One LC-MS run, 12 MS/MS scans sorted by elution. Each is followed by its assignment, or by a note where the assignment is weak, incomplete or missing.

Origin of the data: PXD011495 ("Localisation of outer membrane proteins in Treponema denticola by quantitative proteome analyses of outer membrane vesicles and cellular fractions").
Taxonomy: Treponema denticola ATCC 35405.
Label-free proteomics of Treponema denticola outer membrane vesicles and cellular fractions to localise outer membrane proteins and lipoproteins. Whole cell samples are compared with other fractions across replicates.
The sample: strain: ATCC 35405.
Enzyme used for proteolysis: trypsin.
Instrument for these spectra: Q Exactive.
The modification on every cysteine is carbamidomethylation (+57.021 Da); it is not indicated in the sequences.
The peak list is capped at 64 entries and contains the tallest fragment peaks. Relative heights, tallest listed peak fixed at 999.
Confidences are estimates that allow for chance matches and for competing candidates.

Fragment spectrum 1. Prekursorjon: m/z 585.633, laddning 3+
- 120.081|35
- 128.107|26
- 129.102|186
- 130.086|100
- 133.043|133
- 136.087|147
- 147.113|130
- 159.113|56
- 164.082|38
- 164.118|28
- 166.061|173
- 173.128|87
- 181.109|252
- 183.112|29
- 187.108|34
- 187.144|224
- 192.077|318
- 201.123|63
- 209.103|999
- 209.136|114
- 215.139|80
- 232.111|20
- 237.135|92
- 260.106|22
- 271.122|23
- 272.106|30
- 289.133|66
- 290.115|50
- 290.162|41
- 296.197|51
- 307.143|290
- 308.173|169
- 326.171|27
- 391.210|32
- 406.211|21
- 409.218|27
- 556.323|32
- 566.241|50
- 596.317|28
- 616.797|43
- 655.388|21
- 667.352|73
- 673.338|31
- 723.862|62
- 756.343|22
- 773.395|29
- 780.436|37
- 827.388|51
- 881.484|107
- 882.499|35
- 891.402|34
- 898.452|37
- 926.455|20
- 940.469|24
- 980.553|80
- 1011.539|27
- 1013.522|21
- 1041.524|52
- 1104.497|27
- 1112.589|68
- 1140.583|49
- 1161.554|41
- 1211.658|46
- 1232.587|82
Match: AHVTLAGGRPLDCVCK via the M+1 peak, probability 0.99
Protein match: Tryptophanase (tnaA, Q73R41); Protein positions: 129-144; Taxon: Treponema denticola
Matched peaks: [(209.103, "b2"), (307.143, "y2"), (181.109, "a2"), (187.144, "int TL-CO"), (129.102, "y1-H2O"), (308.173, "b3"), (133.043, "immonium C(cam)"), (147.113, "y1"), (130.086, "y1-NH3"), (237.135, "int HV"), (173.128, "int VT-CO"), (1232.587, "y11"), (215.139, "int TL"), (289.133, "y2-H2O"), (201.123, "int VT"), (723.862, "y13²⁺"), (566.241, "y4"), (290.115, "y2-NH3"), (616.797, "y11²⁺"), (290.162, "b3-H2O"), (1161.554, "y10"), (891.402, "y7"), (391.210, "b4-H2O"), (673.338, "y12²⁺"), (183.112, "int VT-H2O"), (773.395, "y14²⁺"), (409.218, "b4"), (326.171, "int PLD"), (260.106, "int CV"), (406.211, "y3"), (232.111, "int CV-CO")]

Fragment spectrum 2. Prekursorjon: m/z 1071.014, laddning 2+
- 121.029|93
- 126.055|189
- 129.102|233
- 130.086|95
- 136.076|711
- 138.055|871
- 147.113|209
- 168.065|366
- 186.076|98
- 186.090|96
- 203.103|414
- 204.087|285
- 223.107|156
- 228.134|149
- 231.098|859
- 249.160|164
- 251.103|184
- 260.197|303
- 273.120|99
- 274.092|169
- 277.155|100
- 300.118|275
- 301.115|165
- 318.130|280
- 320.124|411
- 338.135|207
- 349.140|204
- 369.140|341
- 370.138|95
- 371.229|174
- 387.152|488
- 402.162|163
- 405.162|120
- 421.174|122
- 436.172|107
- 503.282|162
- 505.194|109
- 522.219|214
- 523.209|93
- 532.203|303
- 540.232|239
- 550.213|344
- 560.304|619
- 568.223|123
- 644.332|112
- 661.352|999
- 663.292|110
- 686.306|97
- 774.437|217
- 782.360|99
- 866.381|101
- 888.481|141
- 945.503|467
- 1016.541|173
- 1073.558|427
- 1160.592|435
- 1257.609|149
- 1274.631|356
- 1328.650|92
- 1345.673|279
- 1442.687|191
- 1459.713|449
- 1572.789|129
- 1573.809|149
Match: TESSYINANSGAGNITGNELK via the M+1 peak, probability 0.99
Protein match: DUF4097 domain-containing protein (TDE_1859, Q73LK3); Protein positions: 262-282; Taxon: Treponema denticola
Matched peaks: [(661.352, "y6"), (231.098, "b2"), (136.076, "immonium Y"), (560.304, "y5"), (387.152, "b4-H2O"), (945.503, "y9"), (1459.713, "y15"), (1160.592, "y12"), (1073.558, "y11"), (203.103, "a2"), (320.124, "int SSY-H2O"), (1274.631, "y13"), (550.213, "b5-H2O"), (260.197, "y2"), (318.130, "b3"), (1345.673, "y14"), (300.118, "b3-H2O"), (540.232, "a5"), (129.102, "y1-H2O"), (774.437, "y7"), (147.113, "y1"), (338.135, "int SSY"), (1442.687, "y15-NH3"), (251.103, "int SY"), (371.229, "y3-H2O"), (1016.541, "y10"), (301.115, "int GNE"), (249.160, "int YI-CO"), (402.162, "int TGNE"), (503.282, "y4"), (223.107, "int SY-CO"), (1257.609, "y13-NH3"), (228.134, "int IN"), (888.481, "y8"), (1572.789, "y16"), (568.223, "b5"), (405.162, "b4"), (644.332, "y6-NH3"), (866.381, "b8"), (277.155, "int YI"), (273.120, "int ANS"), (130.086, "y1-NH3"), (1328.650, "y14-NH3")]

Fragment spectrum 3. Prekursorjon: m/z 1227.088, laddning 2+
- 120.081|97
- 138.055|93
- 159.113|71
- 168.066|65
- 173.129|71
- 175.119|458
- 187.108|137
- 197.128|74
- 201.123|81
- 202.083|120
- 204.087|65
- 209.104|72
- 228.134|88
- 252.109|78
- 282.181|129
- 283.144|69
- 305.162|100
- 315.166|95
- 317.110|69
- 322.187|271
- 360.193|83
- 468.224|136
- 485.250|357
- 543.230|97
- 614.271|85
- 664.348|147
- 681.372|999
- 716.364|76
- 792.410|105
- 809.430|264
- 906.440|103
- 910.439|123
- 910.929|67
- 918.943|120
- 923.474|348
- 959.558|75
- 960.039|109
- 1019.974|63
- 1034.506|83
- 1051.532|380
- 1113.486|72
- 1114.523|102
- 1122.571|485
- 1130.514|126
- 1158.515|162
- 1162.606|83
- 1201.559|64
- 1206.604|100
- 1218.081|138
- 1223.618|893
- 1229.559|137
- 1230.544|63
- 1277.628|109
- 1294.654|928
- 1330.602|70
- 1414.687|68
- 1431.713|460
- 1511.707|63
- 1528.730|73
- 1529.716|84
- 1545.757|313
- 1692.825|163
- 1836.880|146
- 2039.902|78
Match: VSINSDGSFNHATAQNQPVYFR via the M+1 peak, probability 0.99
Protein match: Uncharacterized protein (TDE_2708, Q73J68); Protein positions: 797-818; Taxon: Treponema denticola
Matched peaks: [(681.372, "y5"), (1294.654, "y11"), (1223.618, "y10"), (1122.571, "y9"), (1431.713, "y12"), (175.119, "y1"), (1051.532, "y8"), (485.250, "y3"), (923.474, "y7"), (1545.757, "y13"), (322.187, "y2"), (809.430, "y6"), (1692.825, "y14"), (1158.515, "b11"), (664.348, "y5-NH3"), (1836.880, "y16"), (1218.081, "p-NH3²⁺"), (187.108, "b2"), (1229.559, "b12"), (468.224, "y3-NH3"), (282.181, "b3-H2O"), (918.943, "y16²⁺"), (202.083, "int NS"), (1277.628, "y11-NH3"), (792.410, "y6-NH3"), (906.440, "y7-NH3"), (305.162, "y2-NH3"), (120.081, "immonium F"), (315.166, "int SIN"), (228.134, "int IN"), (360.193, "int PVY"), (1034.506, "y8-NH3"), (201.123, "int SI"), (252.109, "int NH"), (716.364, "y12²⁺"), (197.128, "int PV"), (1528.730, "y13-NH3"), (209.104, "int HA"), (173.129, "int SI-CO"), (159.113, "a2"), (1330.602, "b13"), (317.110, "int NSD"), (1414.687, "y12-NH3"), (1201.559, "a12"), (1019.974, "y18²⁺")]

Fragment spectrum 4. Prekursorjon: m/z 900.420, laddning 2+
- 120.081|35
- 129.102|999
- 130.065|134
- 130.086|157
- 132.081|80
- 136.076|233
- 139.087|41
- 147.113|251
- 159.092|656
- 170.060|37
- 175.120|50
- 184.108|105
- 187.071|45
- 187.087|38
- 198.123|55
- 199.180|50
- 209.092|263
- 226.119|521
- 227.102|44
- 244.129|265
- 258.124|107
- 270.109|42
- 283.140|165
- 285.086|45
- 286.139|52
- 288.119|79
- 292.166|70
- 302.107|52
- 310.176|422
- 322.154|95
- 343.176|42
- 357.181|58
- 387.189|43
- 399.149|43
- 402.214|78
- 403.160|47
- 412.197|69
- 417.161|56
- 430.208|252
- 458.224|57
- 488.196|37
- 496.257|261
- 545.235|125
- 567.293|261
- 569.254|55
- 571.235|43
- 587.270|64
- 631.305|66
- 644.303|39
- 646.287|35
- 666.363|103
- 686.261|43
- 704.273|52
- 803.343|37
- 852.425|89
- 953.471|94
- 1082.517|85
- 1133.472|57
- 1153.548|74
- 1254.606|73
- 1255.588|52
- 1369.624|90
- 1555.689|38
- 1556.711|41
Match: DKWDTAETGEVAWYK via the M+1 peak, probability 0.99
Protein match: Sulfatase-modifying factor enzyme-like domain-containing protein (TDE_2101, Q73KW6); Protein positions: 248-262; Taxon: Treponema denticola
Matched peaks: [(129.102, "y1-H2O"), (159.092, "immonium W"), (226.119, "b2-H2O"), (310.176, "y2"), (244.129, "b2"), (567.293, "y4"), (496.257, "y3"), (430.208, "b3"), (147.113, "y1"), (136.076, "immonium Y"), (130.086, "y1-NH3"), (545.235, "b4"), (258.124, "int AW"), (666.363, "y5"), (953.471, "y8"), (1369.624, "y12"), (852.425, "y7"), (1082.517, "y9"), (288.119, "int DTA"), (402.214, "a3"), (1153.548, "y10"), (1254.606, "y11"), (292.166, "y2-H2O"), (412.197, "b3-H2O"), (1133.472, "b10"), (417.161, "int DTAE"), (286.139, "int GEV"), (403.160, "int WDT"), (187.071, "int GE"), (227.102, "b2-NH3"), (387.189, "int TGEV"), (270.109, "int DTA-H2O"), (1555.689, "y13"), (646.287, "b5")]

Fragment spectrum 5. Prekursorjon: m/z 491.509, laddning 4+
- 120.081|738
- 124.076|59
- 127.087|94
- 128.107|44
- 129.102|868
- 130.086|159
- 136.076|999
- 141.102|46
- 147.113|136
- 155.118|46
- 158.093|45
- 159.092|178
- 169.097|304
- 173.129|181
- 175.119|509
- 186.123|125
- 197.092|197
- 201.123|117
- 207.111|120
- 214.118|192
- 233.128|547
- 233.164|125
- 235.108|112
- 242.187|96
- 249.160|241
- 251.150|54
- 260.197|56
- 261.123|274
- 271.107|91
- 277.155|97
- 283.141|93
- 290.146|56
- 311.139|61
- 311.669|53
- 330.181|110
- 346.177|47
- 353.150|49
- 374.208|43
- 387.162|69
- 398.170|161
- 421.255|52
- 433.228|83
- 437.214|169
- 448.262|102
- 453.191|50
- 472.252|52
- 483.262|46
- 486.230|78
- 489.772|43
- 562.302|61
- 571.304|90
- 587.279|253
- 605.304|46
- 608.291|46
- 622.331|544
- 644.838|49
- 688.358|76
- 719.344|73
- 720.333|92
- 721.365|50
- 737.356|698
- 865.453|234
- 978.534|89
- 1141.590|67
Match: VNPYLSFYLKDGKFDR via the M+1 peak, probability 0.99
Protein match: Uncharacterized protein (TDE_1480, Q73MM8); Protein positions: 87-102; Taxon: Treponema denticola
Matched peaks: [(136.076, "immonium Y"), (120.081, "immonium F"), (737.356, "y6"), (233.128, "int PY-CO"), (622.331, "y5"), (175.119, "y1"), (261.123, "int PY"), (249.160, "int YL-CO"), (865.453, "y7"), (197.092, "b2-NH3"), (214.118, "b2"), (173.129, "int LS-CO"), (437.214, "y3"), (398.170, "int SFY"), (186.123, "a2"), (201.123, "int LS"), (235.108, "int SF"), (277.155, "int YL"), (242.187, "int LK"), (720.333, "y6-NH3"), (571.304, "y9²⁺"), (978.534, "y8"), (433.228, "y7²⁺"), (688.358, "y11²⁺"), (719.344, "y6-H2O"), (1141.590, "y9"), (562.302, "y9-H2O²⁺"), (311.139, "int FY"), (290.146, "y2"), (311.669, "y5²⁺"), (644.838, "y10²⁺"), (605.304, "y5-NH3"), (158.093, "y1-NH3"), (374.208, "int PYL"), (489.772, "y8²⁺")]

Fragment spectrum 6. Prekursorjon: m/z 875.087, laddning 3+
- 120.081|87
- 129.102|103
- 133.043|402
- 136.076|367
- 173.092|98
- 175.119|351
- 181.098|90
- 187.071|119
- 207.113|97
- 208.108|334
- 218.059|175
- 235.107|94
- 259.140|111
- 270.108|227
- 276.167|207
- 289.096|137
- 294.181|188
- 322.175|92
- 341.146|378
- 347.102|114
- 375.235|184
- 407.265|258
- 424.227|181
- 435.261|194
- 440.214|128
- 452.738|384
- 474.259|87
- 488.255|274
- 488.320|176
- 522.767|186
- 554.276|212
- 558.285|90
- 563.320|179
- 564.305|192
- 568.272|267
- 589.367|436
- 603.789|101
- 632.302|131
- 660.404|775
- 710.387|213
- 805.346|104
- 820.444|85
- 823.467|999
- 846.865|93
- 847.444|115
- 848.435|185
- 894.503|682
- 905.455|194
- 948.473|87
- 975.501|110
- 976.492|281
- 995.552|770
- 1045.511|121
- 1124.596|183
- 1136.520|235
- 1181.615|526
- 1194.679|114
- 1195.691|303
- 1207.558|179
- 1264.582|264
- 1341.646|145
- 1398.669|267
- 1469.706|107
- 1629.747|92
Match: QPLLEFHGACAGCGETAYATLVTR via the M+1 peak, probability 0.99
Protein match: Pyruvate-ferredoxin oxidoreductase (TDE_2198, Q73KL9); Protein positions: 803-826; Taxon: Treponema denticola
Matched peaks: [(823.467, "y7"), (660.404, "y6"), (995.552, "y9"), (894.503, "y8"), (1181.615, "y11"), (589.367, "y5"), (133.043, "immonium C(cam)"), (452.738, "b8-H2O²⁺"), (136.076, "immonium Y"), (175.119, "y1"), (208.108, "b2-H2O"), (976.492, "b9-NH3"), (488.255, "b9-H2O²⁺"), (1398.669, "y13"), (568.272, "b10-H2O²⁺"), (1264.582, "b12-NH3"), (1136.520, "b10-NH3"), (710.387, "b6-H2O"), (276.167, "y2"), (435.261, "b4-NH3"), (905.455, "b8-NH3"), (564.305, "b5-NH3"), (848.435, "b7-NH3"), (375.235, "y3"), (1124.596, "y10"), (424.227, "b7-H2O²⁺"), (1207.558, "b11-NH3"), (563.320, "b5-H2O"), (488.320, "y4"), (218.059, "int GC"), (1341.646, "y12"), (289.096, "int GAC"), (632.302, "b12-H2O²⁺"), (187.071, "int GE"), (847.444, "b7-H2O"), (347.102, "int CGE"), (259.140, "y2-NH3"), (975.501, "b9-H2O"), (1469.706, "y14"), (805.346, "b15-H2O²⁺"), (603.789, "b11-H2O²⁺"), (173.092, "int TA"), (207.113, "int AY-CO"), (235.107, "int AY"), (1629.747, "y15"), (322.175, "b3-NH3"), (120.081, "immonium F")]

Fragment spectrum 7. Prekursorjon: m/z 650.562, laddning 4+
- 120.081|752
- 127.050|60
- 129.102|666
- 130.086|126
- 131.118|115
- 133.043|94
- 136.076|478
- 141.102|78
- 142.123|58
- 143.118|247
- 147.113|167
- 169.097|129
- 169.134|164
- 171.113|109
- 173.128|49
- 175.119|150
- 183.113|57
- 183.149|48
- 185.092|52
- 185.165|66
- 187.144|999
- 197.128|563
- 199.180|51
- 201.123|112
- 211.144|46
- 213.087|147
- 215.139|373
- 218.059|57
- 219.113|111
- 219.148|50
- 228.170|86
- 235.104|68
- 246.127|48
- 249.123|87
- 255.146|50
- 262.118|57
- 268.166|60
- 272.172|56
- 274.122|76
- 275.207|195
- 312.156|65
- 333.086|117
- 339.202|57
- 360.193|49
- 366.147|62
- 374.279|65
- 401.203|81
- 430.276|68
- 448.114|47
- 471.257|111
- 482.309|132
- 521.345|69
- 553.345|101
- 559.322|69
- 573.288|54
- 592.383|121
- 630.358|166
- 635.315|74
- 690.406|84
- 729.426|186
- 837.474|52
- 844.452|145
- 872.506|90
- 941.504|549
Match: TIICGDN[Deamidated]FFNEHEEEAVAFVKK via the M+1 peak, probability 0.45; TIICGDNFFN[Deamidated]EHEEEAVAFVKK via the M+1 peak, probability 0.40
Protein match: Glycine reductase complex selenoprotein GrdB2 (grdB-2, Q73KU8); Protein positions: 52-73; Taxon: Treponema denticola
Matched peaks (best match): [(187.144, "a2"), (120.081, "immonium F"), (129.102, "y1-H2O"), (197.128, "b2-H2O"), (215.139, "b2"), (275.207, "y2"), (147.113, "y1"), (130.086, "y1-NH3"), (592.383, "y5"), (333.086, "int CGD"), (133.043, "immonium C(cam)"), (521.345, "y4"), (374.279, "y3"), (448.114, "int CGDN[Deamidated]")]

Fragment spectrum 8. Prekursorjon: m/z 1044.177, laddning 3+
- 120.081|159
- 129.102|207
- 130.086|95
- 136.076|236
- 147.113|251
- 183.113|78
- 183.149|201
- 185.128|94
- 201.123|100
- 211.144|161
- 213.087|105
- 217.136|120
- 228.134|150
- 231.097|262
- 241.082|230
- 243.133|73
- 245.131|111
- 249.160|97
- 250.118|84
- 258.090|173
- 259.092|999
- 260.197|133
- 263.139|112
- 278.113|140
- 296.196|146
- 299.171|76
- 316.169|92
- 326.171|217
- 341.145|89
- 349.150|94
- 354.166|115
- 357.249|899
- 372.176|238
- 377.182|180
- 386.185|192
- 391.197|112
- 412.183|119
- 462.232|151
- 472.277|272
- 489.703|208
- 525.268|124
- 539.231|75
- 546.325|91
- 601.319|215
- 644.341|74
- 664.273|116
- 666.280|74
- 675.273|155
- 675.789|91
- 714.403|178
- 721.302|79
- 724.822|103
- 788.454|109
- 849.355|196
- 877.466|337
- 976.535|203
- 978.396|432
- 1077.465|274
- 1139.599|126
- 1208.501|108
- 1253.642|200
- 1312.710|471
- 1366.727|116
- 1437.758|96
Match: EEIPCKYDGQEVMLALNYVYIEDPLK via the M+1 peak, probability 0.99
Protein match: Beta sliding clamp (dnaN, Q73R60); Protein positions: 304-329; Taxon: Treponema denticola
Matched peaks: [(259.092, "b2"), (357.249, "y3"), (877.466, "y7"), (472.277, "y4"), (231.097, "a2"), (147.113, "y1"), (372.176, "b3"), (136.076, "immonium Y"), (241.082, "b2-H2O"), (326.171, "int DPL"), (601.319, "y5"), (129.102, "y1-H2O"), (976.535, "y8"), (183.149, "int IP-CO"), (1253.642, "y10"), (386.185, "int PCK"), (377.182, "int NYV"), (714.403, "y6"), (258.090, "int PC"), (211.144, "int IP"), (462.232, "int ALNY"), (228.134, "int LN"), (278.113, "int NY"), (260.197, "y2"), (1139.599, "y9"), (217.136, "int ML-CO"), (664.273, "int PCKYD"), (1366.727, "y11"), (354.166, "b3-H2O"), (263.139, "int YV"), (391.197, "int LNY"), (245.131, "int ML"), (213.087, "int DP"), (724.822, "b12²⁺"), (1437.758, "y12"), (130.086, "y1-NH3"), (185.128, "int LA"), (316.169, "int MLA"), (250.118, "int NY-CO"), (721.302, "int PCKYDG"), (299.171, "int ALN"), (666.280, "b11-H2O²⁺"), (243.133, "int EI")]

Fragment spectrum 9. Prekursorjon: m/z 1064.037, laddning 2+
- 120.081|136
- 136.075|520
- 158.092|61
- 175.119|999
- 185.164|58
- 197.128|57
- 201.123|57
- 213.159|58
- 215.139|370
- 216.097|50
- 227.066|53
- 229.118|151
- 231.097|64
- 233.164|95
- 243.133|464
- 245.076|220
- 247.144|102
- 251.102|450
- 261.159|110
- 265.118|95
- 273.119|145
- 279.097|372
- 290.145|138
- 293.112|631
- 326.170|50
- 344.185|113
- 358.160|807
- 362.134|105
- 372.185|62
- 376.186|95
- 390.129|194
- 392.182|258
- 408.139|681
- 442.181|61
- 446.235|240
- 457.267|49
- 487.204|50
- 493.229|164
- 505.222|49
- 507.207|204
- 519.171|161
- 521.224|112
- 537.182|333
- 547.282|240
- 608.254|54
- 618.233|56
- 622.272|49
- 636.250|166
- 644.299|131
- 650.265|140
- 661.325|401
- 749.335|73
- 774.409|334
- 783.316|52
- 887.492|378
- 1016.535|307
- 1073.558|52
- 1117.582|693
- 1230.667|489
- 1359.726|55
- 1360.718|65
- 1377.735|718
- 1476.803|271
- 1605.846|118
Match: IEDYEVFLTELLNTGVDR via the M+1 peak, probability 0.99
Protein match: Lipoprotein, putative (TDE_1584, Q73MC5); Protein positions: 128-145; Taxon: Treponema denticola
Matched peaks: [(175.119, "y1"), (358.160, "b3"), (1377.735, "y12"), (1117.582, "y10"), (408.139, "int EDY"), (293.112, "int YE"), (136.075, "immonium Y"), (1230.667, "y11"), (243.133, "b2"), (251.102, "int DY-CO"), (661.325, "y6"), (887.492, "y8"), (279.097, "int DY"), (215.139, "a2"), (774.409, "y7"), (537.182, "int EDYE"), (1016.535, "y9"), (1476.803, "y13"), (392.182, "int YEV"), (446.235, "y4"), (547.282, "y5"), (245.076, "int ED"), (507.207, "int DYEV"), (390.129, "int EDY-H2O"), (493.229, "a4"), (229.118, "int EV"), (273.119, "y2-NH3"), (650.265, "b5"), (290.145, "y2"), (120.081, "immonium F"), (644.299, "y6-NH3"), (1605.846, "y14"), (521.224, "b4"), (261.159, "int FL"), (247.144, "int VF"), (233.164, "int FL-CO"), (376.186, "int EVF"), (265.118, "int YE-CO"), (749.335, "b6"), (1360.718, "y12-NH3"), (231.097, "int TE"), (372.185, "y3-NH3"), (158.092, "y1-NH3"), (201.123, "int EV-CO"), (1359.726, "y12-H2O"), (227.066, "int ED-H2O"), (216.097, "int NT"), (457.267, "int LTEL"), (622.272, "a5")]

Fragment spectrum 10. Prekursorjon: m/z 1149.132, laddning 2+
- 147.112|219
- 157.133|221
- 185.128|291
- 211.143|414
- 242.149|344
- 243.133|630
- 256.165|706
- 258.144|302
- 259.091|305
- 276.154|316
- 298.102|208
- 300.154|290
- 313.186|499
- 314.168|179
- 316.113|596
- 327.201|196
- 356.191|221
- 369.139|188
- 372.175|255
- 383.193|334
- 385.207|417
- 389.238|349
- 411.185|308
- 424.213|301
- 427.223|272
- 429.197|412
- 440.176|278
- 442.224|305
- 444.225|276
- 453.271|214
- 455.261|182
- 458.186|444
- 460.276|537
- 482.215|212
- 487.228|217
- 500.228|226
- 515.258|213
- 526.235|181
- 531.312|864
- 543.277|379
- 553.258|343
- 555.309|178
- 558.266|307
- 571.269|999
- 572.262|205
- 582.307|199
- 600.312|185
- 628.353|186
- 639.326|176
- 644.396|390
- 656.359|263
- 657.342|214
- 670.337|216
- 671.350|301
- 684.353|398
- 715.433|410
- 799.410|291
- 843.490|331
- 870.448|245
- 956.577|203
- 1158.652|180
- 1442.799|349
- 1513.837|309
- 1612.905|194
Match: AAIEEGIVAGGGLAMIQAIAALEK via the M+1 peak, probability 0.99
Protein match: Chaperonin GroEL (groEL, Q73NH7); Protein positions: 404-427; Taxon: Treponema denticola
Matched peaks: [(571.269, "b6"), (531.312, "y5"), (256.165, "b3"), (316.113, "int EEG"), (460.276, "y4"), (313.186, "int IQA"), (385.207, "b4"), (429.197, "int IEEG"), (715.433, "y7"), (684.353, "b7"), (644.396, "y6"), (543.277, "a6"), (389.238, "y3"), (1442.799, "y15"), (242.149, "int GLA"), (553.258, "b6-H2O"), (843.490, "y8"), (276.154, "y2"), (1513.837, "y16"), (258.144, "y2-H2O"), (300.154, "int EGI"), (444.225, "int AMIQ"), (656.359, "a7"), (372.175, "int IEE"), (147.112, "y1"), (298.102, "int EEG-H2O"), (956.577, "y9"), (327.201, "int AIAA"), (1612.905, "y17"), (1158.652, "y11"), (314.168, "int AIE")]

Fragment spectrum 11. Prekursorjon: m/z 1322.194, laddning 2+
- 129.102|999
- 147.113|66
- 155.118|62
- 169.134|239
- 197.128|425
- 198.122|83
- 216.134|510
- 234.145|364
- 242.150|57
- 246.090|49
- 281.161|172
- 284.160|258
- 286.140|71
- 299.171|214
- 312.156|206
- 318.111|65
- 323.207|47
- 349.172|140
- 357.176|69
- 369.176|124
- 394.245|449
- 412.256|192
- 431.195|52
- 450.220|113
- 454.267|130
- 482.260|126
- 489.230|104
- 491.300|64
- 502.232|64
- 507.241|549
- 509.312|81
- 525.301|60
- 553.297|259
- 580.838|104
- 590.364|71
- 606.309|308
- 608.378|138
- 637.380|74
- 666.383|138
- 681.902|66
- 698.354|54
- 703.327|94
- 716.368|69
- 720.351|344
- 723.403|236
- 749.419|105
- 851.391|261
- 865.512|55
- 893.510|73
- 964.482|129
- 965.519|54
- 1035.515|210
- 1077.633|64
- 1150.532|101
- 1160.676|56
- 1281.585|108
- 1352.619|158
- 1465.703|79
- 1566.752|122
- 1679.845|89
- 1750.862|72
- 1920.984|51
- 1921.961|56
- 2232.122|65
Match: [Delta:H(2)C(2)]-LGSKPVDGLALTLAMDALMNVGTDSK, probability 0.90
Protein match: Major outer sheath protein (TDE_0405, F7IWF6); Protein positions: 332-357; Taxon: Treponema denticola
Matched peaks: [(129.102, "y1-H2O"), (507.241, "y5"), (216.134, "y2-H2O"), (394.245, "b4-H2O"), (197.128, "b2"), (234.145, "y2"), (720.351, "y7"), (606.309, "y6"), (851.391, "y8"), (553.297, "int PVDGLA"), (284.160, "b3"), (169.134, "a2"), (723.403, "b7"), (1035.515, "y10"), (312.156, "int PVD"), (412.256, "b4"), (1352.619, "y13"), (349.172, "y3"), (608.378, "b6"), (964.482, "y9"), (482.260, "int PVDGL"), (369.176, "int PVDG"), (1566.752, "y15"), (450.220, "y4"), (1281.585, "y12"), (489.230, "y5-H2O"), (1150.532, "y11"), (703.327, "y7-NH3"), (1679.845, "y16"), (509.312, "b5"), (1465.703, "y14"), (637.380, "b13-H2O²⁺"), (893.510, "b9"), (1750.862, "y17"), (590.364, "b6-H2O"), (286.140, "int DGL"), (357.176, "int DGLA"), (147.113, "y1"), (681.902, "b14²⁺"), (318.111, "int AMD"), (2232.122, "y22"), (491.300, "b5-H2O"), (1077.633, "b11"), (242.150, "int GLA"), (1160.676, "b12-H2O"), (865.512, "a9"), (431.195, "int LAMD"), (1920.984, "y19"), (246.090, "int MN")]

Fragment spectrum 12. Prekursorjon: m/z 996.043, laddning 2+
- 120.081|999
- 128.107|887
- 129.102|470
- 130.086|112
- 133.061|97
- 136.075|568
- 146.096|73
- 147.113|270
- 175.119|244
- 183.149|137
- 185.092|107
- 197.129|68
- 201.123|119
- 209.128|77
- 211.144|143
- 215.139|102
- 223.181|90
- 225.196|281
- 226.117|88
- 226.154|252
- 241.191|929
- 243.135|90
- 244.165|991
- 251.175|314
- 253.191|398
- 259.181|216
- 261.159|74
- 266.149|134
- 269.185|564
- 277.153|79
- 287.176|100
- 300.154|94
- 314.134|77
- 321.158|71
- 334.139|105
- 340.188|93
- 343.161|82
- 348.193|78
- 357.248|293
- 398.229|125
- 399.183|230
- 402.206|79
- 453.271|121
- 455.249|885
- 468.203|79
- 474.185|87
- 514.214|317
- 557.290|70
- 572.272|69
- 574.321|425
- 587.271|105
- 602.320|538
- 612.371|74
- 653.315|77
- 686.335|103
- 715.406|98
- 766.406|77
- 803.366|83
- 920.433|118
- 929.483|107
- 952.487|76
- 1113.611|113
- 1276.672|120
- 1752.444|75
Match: [Acetyl]-LLEGFIYALTEQDVLPK, probability 0.90
Protein match: UPF0033 domain-containing protein (TDE_0677, Q73PW8); Protein positions: 110-126; Taxon: Treponema denticola
Matched peaks: [(120.081, "immonium F"), (244.165, "y2"), (241.191, "a2"), (128.107, "a1"), (455.249, "b4"), (136.075, "immonium Y"), (269.185, "b2"), (602.320, "b5"), (129.102, "y1-H2O"), (574.321, "a5"), (251.175, "b2-H2O"), (357.248, "y3"), (147.113, "y1"), (226.154, "y2-H2O"), (211.144, "int LP"), (183.149, "int LP-CO"), (398.229, "b3"), (1276.672, "y11"), (1113.611, "y10"), (130.086, "y1-NH3"), (929.483, "y8"), (334.139, "int EGF"), (215.139, "int LT"), (715.406, "b6"), (300.154, "int LEG"), (243.135, "int LE"), (474.185, "int TEQD"), (343.161, "int QDV"), (277.153, "int IY"), (348.193, "int IYA"), (261.159, "int FI"), (197.129, "int LT-H2O")]